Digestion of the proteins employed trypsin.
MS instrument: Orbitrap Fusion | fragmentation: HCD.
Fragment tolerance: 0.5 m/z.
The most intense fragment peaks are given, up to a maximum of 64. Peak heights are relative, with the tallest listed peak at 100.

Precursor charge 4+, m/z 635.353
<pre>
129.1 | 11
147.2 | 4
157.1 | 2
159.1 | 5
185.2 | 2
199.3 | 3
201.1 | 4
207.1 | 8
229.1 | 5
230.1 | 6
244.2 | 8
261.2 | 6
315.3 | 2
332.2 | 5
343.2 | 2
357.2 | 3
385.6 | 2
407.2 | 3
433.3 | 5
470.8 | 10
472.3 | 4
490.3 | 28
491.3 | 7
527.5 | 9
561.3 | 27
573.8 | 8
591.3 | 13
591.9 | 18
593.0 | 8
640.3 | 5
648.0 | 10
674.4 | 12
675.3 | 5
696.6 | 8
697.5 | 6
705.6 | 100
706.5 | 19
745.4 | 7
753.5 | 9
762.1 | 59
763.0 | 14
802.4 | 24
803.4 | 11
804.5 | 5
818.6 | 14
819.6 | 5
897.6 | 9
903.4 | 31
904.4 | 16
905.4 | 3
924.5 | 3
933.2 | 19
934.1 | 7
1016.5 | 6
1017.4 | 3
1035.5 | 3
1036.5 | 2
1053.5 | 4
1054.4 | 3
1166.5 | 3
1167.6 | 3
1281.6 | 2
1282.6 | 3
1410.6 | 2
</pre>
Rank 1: KN[+0.9840]GLRVTPADQIDIITGALAGTANK
Reliability: 0.90
Lower-ranked matches: none found
Theoretical neutral mass: 2537.3813 Da
Explained intensity: 71%
Cleavages seen: 17 of 24
Order not fixed by the main ion series: K1-N2, G3-T7, P8-D10
Ions assigned: 705.6 b13^2 | 762.1 b14^2 | 903.4 y10 | 490.3 y5 | 561.3 y6 | 802.4 y9 | 933.2 b18^2 | 904.4 y10+i | 818.6 b15^2 | 591.3 b11^2 | 674.4 y7 | 803.4 y9+i | 129.1 y1-18 | 470.8 b13^3 | 648.0 b12^2 | 527.5 b10^2 | 897.6 b17^2 | 244.2 b2 | 745.4 y8 | 491.3 y5+i | 261.2 y2 | 1016.5 y11 | 675.3 y7+i | 332.2 y3 | 433.3 y4 | 472.3 y5-18 | 147.2 y1 | 1017.4 y11+i | 385.6 b7^2